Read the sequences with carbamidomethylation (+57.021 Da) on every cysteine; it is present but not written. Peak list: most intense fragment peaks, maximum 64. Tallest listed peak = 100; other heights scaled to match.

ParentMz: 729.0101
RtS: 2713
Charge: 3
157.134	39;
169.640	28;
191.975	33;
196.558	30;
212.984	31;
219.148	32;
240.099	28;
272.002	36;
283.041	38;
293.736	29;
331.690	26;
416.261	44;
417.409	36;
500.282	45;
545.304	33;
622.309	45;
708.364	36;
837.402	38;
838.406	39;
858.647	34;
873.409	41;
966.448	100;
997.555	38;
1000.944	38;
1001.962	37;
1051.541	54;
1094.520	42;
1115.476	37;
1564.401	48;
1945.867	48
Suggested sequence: LAEERYNSQQEEYEAAVR
Conf.: fairly confident, 90%
PTMs: none
Elemental formula: C92H141N27O35
Theoretical neutral mass: 2184.0083 Da
Matched intensity: 35%
Backbone bonds with an ion: 7 of 17
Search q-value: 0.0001
From protein: Desmoplakin (DSP, A0A671Y523)
Protein's organism: Sparus aurata
Precursor neutral mass: 2184.008 Da
Order not fixed by the main ion series: L1-A2, E3-Q9, A15-R18
Explained peaks: 966.45 = y(8), 416.26 = y(4), 1094.52 = y(9), 157.13 = a(2), 838.41 = y(7) M+1, 1000.94 = y(16)^2, 837.40 = y(7), 708.36 = y(6), 545.30 = y(5)

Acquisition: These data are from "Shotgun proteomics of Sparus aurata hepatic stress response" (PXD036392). The sample comes from Sparus aurata. The proteins had been digested by trypsin. MS used: Q Exactive.